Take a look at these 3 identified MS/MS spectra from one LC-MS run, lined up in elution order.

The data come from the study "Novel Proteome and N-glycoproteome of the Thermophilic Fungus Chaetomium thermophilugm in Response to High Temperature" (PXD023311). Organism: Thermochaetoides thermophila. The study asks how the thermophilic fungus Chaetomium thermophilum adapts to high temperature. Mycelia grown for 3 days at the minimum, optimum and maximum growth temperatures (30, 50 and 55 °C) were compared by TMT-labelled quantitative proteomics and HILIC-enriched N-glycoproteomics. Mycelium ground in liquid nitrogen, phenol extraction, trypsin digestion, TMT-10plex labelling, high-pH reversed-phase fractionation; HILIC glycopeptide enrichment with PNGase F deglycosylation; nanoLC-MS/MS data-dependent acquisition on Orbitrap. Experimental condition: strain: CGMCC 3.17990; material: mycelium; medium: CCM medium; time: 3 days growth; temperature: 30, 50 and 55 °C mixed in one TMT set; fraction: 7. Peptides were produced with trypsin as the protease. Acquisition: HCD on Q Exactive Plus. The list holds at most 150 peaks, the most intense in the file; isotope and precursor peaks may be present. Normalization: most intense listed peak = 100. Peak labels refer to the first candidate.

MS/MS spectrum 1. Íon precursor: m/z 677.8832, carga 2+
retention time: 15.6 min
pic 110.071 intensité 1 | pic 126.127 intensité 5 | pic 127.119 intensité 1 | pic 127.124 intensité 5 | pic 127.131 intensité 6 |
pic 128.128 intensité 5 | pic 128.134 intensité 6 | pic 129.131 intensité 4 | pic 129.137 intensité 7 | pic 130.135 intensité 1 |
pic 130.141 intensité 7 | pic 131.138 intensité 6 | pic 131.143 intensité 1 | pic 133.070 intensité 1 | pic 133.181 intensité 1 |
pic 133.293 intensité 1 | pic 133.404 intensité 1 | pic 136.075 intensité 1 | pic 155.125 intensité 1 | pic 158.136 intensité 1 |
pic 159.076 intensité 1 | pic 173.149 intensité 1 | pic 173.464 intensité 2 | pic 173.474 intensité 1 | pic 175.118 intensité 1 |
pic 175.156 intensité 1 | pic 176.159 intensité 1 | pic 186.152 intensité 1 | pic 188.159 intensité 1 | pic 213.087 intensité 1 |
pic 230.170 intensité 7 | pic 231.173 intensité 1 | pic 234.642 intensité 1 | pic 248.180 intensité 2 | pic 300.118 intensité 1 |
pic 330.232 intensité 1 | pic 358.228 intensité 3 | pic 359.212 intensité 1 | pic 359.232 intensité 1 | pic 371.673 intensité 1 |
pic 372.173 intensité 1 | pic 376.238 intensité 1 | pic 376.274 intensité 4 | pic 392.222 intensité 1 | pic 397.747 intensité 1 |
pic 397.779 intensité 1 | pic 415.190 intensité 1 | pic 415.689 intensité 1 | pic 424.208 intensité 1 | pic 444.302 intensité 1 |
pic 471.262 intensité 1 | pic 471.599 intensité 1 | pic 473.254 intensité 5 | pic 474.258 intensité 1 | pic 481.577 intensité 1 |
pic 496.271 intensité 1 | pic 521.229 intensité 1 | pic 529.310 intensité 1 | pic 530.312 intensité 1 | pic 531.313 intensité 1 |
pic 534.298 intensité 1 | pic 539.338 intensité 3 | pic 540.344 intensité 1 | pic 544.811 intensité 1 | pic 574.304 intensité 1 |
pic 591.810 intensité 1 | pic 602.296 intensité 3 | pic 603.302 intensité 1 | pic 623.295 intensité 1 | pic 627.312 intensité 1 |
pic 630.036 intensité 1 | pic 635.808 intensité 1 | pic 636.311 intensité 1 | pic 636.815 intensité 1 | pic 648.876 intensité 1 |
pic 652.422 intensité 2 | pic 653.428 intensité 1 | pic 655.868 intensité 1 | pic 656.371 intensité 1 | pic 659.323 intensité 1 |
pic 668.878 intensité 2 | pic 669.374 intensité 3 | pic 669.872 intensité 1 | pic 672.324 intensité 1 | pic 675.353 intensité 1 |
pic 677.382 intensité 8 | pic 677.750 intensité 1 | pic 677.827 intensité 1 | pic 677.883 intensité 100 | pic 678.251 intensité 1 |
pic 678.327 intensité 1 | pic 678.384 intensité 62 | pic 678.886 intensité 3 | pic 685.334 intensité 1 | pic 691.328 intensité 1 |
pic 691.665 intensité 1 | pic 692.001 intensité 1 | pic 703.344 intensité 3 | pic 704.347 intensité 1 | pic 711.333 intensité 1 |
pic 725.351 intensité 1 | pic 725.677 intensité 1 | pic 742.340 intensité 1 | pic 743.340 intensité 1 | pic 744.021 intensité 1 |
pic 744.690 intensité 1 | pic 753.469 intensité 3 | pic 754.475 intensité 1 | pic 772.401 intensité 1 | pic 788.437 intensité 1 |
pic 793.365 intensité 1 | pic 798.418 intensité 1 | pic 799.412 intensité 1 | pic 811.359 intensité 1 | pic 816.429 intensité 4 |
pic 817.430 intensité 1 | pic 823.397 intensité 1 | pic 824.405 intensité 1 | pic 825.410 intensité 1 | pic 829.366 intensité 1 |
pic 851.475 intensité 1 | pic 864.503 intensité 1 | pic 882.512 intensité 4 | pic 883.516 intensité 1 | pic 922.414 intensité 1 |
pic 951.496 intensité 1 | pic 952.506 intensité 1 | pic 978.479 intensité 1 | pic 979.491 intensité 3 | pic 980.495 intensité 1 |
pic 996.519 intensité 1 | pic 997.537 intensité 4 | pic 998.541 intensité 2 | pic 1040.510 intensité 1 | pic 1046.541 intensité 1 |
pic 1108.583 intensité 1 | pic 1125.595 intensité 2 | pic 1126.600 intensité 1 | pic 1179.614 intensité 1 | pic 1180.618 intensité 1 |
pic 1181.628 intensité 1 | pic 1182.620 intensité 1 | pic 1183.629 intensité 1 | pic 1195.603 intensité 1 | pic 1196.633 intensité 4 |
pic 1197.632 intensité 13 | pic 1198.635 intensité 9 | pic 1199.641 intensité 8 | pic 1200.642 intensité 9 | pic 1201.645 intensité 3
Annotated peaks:
376.27 → y1 +K[TMT6plex]
539.34 → y2 +Y
652.42 → y3 +L
753.47 → y4 +T
882.51 → y5 +E
997.54 → y6 +D
358.23 → b1 +[TMT6plex]-Q
473.25 → b2 +D
602.30 → b3 +E
703.34 → b4 +T
816.43 → b5 +L
979.49 → b6 +Y
864.50 → y5-H2O
685.33 → b4-H2O
798.42 → b5-H2O
330.23 → a1
574.30 → a3
675.35 → a4
788.44 → a5
951.50 → a6
668.88 → precursor-H2O^2+
669.37 → precursor-NH3^2+
677.88 → precursor^2+
136.08 → imm(Y)
230.17 → whole tag
126.13 → reporter ion
127.12 → reporter ion
127.12 → reporter ion
127.13 → reporter ion
128.13 → reporter ion
128.13 → reporter ion
129.13 → reporter ion
129.14 → reporter ion
130.14 → reporter ion
130.14 → reporter ion
131.14 → reporter ion
131.14 → reporter ion
231.17 → whole tag iso1
359.23 → b1 iso1
474.26 → b2 iso1
540.34 → y2 iso1
603.30 → b3 iso1
653.43 → y3 iso1
669.87 → precursor-NH3^2+ iso1
678.38 → precursor^2+ iso1
678.89 → precursor^2+ iso2
704.35 → b4 iso1
754.48 → y4 iso1
817.43 → b5 iso1
883.52 → y5 iso1
952.51 → a6 iso1
980.50 → b6 iso1
998.54 → y6 iso1
ID: [TMT6plex]-QDETLYK[TMT6plex]
Estimated confidence: secure
Formula: C55[13C]8H101N11[15N]2O19; Backbone bonds with an ion: 6 of 6; Organism: Chaetomium thermophilum

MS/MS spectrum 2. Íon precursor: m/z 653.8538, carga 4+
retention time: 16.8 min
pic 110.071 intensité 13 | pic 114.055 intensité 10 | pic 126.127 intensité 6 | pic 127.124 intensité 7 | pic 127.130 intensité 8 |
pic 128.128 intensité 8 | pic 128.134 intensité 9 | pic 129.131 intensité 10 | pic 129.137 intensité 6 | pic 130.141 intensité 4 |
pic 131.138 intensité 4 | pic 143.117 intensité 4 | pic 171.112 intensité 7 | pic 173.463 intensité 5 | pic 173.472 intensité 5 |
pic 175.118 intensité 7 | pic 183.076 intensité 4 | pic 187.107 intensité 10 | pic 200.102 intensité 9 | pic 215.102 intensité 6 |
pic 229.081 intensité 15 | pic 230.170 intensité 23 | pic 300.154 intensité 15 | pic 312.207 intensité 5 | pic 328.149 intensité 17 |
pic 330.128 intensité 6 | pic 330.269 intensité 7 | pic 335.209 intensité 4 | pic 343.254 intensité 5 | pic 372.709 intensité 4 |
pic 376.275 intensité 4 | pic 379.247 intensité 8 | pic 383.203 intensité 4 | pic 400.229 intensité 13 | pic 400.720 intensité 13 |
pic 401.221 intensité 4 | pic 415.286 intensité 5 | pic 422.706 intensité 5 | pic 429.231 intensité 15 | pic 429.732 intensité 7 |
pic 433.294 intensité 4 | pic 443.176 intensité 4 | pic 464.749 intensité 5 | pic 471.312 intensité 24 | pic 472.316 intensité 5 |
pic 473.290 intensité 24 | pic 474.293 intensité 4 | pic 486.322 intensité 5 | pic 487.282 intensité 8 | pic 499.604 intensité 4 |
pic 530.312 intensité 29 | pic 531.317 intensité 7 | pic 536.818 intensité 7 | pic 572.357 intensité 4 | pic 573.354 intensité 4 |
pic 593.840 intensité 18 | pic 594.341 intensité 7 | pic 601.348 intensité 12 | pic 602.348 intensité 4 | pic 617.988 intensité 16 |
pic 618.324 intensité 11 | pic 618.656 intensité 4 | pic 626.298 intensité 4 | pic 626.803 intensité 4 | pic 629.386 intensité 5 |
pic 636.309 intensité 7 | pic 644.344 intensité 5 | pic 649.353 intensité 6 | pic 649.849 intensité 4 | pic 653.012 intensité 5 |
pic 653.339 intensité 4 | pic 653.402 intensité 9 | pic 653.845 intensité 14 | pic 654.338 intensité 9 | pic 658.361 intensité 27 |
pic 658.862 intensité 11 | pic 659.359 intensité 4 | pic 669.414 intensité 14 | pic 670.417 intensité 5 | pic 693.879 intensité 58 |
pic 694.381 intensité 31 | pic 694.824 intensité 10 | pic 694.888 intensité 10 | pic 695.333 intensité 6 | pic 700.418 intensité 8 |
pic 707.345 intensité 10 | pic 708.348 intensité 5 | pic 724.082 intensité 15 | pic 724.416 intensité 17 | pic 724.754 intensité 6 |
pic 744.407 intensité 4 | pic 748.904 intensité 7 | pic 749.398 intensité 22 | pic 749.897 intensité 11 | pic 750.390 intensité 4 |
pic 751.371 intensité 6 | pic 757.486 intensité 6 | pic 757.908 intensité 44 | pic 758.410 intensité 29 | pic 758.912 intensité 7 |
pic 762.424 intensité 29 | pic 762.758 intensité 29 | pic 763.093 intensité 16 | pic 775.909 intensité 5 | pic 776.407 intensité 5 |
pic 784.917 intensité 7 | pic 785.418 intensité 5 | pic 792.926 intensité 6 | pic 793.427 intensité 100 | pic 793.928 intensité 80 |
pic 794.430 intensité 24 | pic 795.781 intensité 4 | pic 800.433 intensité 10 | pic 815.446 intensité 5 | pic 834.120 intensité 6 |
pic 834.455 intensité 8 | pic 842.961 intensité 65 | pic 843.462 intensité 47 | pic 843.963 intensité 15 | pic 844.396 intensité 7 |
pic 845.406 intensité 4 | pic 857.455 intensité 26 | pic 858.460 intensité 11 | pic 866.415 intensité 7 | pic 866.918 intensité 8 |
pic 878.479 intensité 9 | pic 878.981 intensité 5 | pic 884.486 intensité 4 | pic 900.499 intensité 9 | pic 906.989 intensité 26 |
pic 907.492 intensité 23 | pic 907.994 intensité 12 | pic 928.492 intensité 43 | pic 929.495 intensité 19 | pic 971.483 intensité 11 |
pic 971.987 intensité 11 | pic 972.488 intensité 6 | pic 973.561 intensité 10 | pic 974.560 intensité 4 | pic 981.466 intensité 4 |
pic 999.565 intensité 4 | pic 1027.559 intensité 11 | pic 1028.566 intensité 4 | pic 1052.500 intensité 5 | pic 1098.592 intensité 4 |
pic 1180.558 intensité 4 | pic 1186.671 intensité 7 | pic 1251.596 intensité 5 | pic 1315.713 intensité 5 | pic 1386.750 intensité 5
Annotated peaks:
175.12 → y1 +R
400.23 → y3 +PQ
757.49 → y4 +K[TMT6plex]
379.25 → y4^2+
973.56 → y6 +SE
487.28 → y6^2+
536.82 → y7^2+ +V
1186.67 → y8 +N
593.84 → y8^2+
1315.71 → y9 +E
658.36 → y9^2+
1386.75 → y10 +A
693.88 → y10^2+
757.91 → y11^2+ +Q
793.43 → y12^2+ +A
842.96 → y13^2+ +V
878.48 → y14^2+ +A
906.99 → y15^2+ +G
724.08 → y16^3+ +K[TMT6plex]
762.42 → y17^3+ +D
114.06 → b1 +[Acetyl]-A
229.08 → b2 +D
328.15 → b3 +V
443.18 → b4 +D
800.43 → b5 +K[TMT6plex]
400.72 → b5^2+
857.46 → b6 +G
429.23 → b6^2+
928.49 → b7 +A
464.75 → b7^2+
1027.56 → b8 +V
1098.59 → b9 +A
649.35 → b11^2+ +QA
383.20 → y3-NH3
748.90 → y11-H2O^2+
749.40 → y11-NH3^2+
784.92 → y12-NH3^2+
300.15 → a3
900.50 → a7
999.57 → a8
143.12 → int(AV-CO)
171.11 → int(AV)
187.11 → int(VS)
200.10 → int(AQ)
215.10 → int(DV)
330.13 → int(DVD)
415.29 → int(K[TMT6plex]G)
473.29 → int(DK[TMT6plex])
486.32 → int(K[TMT6plex]GA)
530.31 → int(DK[TMT6plex]G)
572.36 → int(VDK[TMT6plex])
601.35 → int(DK[TMT6plex]GA)
230.17 → whole tag
126.13 → reporter ion
127.12 → reporter ion
127.13 → reporter ion
128.13 → reporter ion
128.13 → reporter ion
129.13 → reporter ion
129.14 → reporter ion
130.14 → reporter ion
131.14 → reporter ion
401.22 → b5^2+ iso1
429.73 → b6^2+ iso1
474.29 → int(DK[TMT6plex]) iso1
531.32 → int(DK[TMT6plex]G) iso1
594.34 → y8^2+ iso1
602.35 → int(DK[TMT6plex]GA) iso1
649.85 → b11^2+ iso1
658.86 → y9^2+ iso1
659.36 → y9^2+ iso2
694.38 → y10^2+ iso1
694.89 → y10^2+ iso2
724.42 → y16^3+ iso1
724.75 → y16^3+ iso2
749.90 → y11-NH3^2+ iso1
758.41 → y11^2+ iso1
758.91 → y11^2+ iso2
762.76 → y17^3+ iso1
763.09 → y17^3+ iso2
785.42 → y12-NH3^2+ iso1
793.93 → y12^2+ iso1
794.43 → y12^2+ iso2
843.46 → y13^2+ iso1
843.96 → y13^2+ iso2
858.46 → b6 iso1
878.98 → y14^2+ iso1
907.49 → y15^2+ iso1
907.99 → y15^2+ iso2
929.50 → b7 iso1
974.56 → y6 iso1
1028.57 → b8 iso1
ID: [Acetyl]-ADVDK[TMT6plex]GAVAQAENVSEK[TMT6plex]PQR
Estimated confidence: secure
Formula: C105[13C]8H188N30[15N]2O38; Backbone bonds with an ion: 17 of 19; Organism: Chaetomium thermophilum

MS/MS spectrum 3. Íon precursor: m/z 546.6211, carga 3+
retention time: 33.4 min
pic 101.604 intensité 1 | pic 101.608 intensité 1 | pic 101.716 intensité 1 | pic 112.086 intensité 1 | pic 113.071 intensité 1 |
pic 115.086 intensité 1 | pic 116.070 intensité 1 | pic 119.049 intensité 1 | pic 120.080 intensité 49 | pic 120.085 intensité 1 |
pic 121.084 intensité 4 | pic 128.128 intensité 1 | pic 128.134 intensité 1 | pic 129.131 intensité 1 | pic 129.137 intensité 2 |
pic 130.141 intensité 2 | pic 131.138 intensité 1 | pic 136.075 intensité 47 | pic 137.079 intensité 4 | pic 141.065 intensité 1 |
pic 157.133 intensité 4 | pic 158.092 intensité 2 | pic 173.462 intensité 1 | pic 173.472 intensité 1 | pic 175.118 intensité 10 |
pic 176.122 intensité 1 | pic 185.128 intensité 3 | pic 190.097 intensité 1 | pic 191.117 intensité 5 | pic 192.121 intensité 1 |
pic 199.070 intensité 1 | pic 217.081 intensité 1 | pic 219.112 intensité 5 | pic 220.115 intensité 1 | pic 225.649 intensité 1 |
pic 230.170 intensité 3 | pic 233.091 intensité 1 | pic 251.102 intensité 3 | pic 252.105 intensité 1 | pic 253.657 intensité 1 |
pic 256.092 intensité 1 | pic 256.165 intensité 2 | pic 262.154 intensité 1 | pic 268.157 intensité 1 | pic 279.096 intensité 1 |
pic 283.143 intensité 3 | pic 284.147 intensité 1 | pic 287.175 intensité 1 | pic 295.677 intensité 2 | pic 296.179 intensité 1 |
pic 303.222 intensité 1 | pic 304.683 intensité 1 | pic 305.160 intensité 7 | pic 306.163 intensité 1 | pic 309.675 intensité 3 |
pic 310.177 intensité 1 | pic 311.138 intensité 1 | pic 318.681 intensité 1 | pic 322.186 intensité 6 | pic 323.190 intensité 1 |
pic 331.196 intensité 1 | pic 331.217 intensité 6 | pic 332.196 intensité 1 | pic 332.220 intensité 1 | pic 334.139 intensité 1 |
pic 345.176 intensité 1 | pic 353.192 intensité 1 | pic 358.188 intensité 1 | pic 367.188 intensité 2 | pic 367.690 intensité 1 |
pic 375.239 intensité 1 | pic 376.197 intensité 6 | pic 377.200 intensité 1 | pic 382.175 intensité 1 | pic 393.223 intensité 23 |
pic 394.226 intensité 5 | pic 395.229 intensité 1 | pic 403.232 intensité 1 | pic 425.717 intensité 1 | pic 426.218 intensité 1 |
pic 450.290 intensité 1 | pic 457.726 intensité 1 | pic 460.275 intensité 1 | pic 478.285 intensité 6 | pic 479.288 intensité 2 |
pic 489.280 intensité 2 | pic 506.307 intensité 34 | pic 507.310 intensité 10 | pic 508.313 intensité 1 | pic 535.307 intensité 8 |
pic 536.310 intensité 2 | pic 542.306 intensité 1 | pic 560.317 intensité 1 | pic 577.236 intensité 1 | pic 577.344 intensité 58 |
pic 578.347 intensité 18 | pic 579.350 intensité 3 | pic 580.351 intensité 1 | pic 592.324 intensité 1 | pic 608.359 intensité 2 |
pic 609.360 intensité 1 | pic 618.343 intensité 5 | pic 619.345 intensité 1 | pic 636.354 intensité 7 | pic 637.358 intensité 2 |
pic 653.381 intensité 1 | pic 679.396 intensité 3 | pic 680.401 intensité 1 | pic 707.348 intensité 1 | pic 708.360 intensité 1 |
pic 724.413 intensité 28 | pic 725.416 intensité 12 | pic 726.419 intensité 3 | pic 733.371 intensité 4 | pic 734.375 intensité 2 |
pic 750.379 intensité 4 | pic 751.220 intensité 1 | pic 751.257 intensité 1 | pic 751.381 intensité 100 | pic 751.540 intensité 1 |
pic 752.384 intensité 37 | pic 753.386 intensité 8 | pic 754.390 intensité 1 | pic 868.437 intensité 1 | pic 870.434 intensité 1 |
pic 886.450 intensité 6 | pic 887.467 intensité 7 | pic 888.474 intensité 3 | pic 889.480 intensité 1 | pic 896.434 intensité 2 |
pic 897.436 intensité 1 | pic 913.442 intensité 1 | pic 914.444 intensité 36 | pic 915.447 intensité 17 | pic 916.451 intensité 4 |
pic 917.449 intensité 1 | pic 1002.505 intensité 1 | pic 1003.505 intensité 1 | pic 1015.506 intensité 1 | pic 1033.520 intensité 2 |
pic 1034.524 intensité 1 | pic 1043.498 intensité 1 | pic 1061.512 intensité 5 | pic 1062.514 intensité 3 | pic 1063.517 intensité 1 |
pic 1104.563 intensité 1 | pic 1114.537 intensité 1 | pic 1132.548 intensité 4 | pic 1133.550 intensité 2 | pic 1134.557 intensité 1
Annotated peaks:
175.12 → y1 +R
322.19 → y2 +F
393.22 → y3 +A
506.31 → y4 +I
253.66 → y4^2+
577.34 → y5 +A
724.41 → y6 +F
887.47 → y7 +Y
1002.51 → y8 +D
331.22 → b1 +[TMT6plex]-T
478.29 → b2 +F
535.31 → b3 +G
636.35 → b4 +T
751.38 → b5 +D
914.44 → b6 +Y
1061.51 → b7 +F
1132.55 → b8 +A
158.09 → y1-NH3
305.16 → y2-NH3
376.20 → y3-NH3
489.28 → y4-NH3
560.32 → y5-NH3
460.28 → b2-H2O
618.34 → b4-H2O
733.37 → b5-H2O
896.43 → b6-H2O
1043.50 → b7-H2O
1114.54 → b8-H2O
303.22 → a1
450.29 → a2
608.36 → a4
886.45 → a6
1033.52 → a7
157.13 → int(AI-CO)
185.13 → int(AI)
191.12 → int(FA-CO)
199.07 → int(TD-H2O)
217.08 → int(TD)
219.11 → int(FA)
251.10 → int(DY-CO)
256.17 → int(AIA)
279.10 → int(DY)
283.14 → int(YF-CO)
311.14 → int(YF)
332.20 → int(FAI)
382.18 → int(YFA)
403.23 → int(FAIA)
112.09 → imm(R-NH3)
120.08 → imm(F)
136.08 → imm(Y)
230.17 → whole tag
128.13 → reporter ion
128.13 → reporter ion
129.13 → reporter ion
129.14 → reporter ion
130.14 → reporter ion
131.14 → reporter ion
121.08 → imm(F) iso1
137.08 → imm(Y) iso1
176.12 → y1 iso1
192.12 → int(FA-CO) iso1
220.12 → int(FA) iso1
252.11 → int(DY-CO) iso1
284.15 → int(YF-CO) iso1
306.16 → y2-NH3 iso1
323.19 → y2 iso1
332.22 → b1 iso1
377.20 → y3-NH3 iso1
394.23 → y3 iso1
395.23 → y3 iso2
479.29 → b2 iso1
507.31 → y4 iso1
508.31 → y4 iso2
536.31 → b3 iso1
578.35 → y5 iso1
579.35 → y5 iso2
580.35 → y5 iso3
609.36 → a4 iso1
619.35 → b4-H2O iso1
637.36 → b4 iso1
725.42 → y6 iso1
726.42 → y6 iso2
734.38 → b5-H2O iso1
752.38 → b5 iso1
753.39 → b5 iso2
754.39 → b5 iso3
888.47 → y7 iso1
889.48 → y7 iso2
897.44 → b6-H2O iso1
915.45 → b6 iso1
916.45 → b6 iso2
917.45 → b6 iso3
1003.51 → y8 iso1
1034.52 → a7 iso1
1062.51 → b7 iso1
1063.52 → b7 iso2
1133.55 → b8 iso1
1134.56 → b8 iso2
ID: [TMT6plex]-TFGTDYFAIAFR
Estimated confidence: secure
Formula: C76[13C]4H113N16[15N]O20; Backbone bonds with an ion: 11 of 11; Organism: Chaetomium thermophilum